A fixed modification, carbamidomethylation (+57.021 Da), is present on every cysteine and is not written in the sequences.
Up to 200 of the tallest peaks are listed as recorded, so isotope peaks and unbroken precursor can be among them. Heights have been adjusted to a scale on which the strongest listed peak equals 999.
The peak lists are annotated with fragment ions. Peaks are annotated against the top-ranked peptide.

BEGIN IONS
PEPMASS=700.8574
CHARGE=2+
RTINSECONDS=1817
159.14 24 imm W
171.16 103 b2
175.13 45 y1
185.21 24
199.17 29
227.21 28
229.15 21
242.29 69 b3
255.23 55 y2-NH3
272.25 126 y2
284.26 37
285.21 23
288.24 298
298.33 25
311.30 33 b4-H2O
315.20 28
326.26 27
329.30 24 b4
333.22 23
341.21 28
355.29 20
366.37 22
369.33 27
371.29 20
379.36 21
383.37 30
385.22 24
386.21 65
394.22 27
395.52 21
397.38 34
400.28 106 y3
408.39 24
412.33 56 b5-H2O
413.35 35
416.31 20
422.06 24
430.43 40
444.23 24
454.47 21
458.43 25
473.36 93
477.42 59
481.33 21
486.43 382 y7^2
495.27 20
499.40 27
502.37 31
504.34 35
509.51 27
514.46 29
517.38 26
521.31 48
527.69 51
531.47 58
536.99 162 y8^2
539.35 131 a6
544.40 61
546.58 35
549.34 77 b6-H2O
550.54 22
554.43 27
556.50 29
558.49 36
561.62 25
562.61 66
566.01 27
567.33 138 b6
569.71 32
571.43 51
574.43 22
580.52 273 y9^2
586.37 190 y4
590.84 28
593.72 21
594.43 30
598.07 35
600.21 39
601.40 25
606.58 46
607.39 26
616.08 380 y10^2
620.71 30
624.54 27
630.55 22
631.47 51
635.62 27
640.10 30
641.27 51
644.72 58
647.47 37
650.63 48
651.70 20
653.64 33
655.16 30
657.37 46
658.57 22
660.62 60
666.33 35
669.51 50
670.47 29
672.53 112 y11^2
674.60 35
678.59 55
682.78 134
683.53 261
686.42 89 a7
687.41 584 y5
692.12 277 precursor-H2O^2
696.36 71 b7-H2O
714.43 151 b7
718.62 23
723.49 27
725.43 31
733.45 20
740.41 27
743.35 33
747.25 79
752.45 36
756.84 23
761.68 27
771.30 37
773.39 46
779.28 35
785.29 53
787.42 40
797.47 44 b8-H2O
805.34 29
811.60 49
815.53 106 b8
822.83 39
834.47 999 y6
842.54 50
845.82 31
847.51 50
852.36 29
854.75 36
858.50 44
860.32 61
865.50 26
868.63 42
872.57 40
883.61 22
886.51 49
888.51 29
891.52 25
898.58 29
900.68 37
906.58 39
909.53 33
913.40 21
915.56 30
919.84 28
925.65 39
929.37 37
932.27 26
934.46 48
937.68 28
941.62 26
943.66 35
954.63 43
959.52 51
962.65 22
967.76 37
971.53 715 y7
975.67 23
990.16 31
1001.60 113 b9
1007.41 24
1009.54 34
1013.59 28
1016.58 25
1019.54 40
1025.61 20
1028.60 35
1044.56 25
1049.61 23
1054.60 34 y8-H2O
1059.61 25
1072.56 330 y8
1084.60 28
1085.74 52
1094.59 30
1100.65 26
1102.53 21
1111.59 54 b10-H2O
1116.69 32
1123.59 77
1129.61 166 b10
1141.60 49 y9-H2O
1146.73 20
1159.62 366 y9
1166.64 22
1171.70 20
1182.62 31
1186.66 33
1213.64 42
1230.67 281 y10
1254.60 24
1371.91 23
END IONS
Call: GLASTHFTWQPR
Assignment confidence: 99%
Mods: none; Elemental formula: C64H93N19O17; Calculated monoisotopic mass: 1399.6997 Da; Precursor mass error: +0.4 ppm; Bond coverage: 11 of 11; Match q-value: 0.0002; Neutral mass: 1399.700 Da; Stretches of unproven order: none

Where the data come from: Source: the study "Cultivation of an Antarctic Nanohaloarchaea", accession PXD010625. The sample: run type: fraction series; organism: Candidatus Nanohaloarchaeum antarcticus with Halorubrum lacusprofundi (enrichment co-culture); material: cells (whole cell protein extract); extract: SDS-PAGE gel slice, in-gel trypsin digest; fraction: gel slice 95-175 kDa. The proteins had been digested by trypsin. Acquired on Orbitrap Fusion Lumos. Low-resolution MS/MS; allow 0.5 m/z on fragment masses.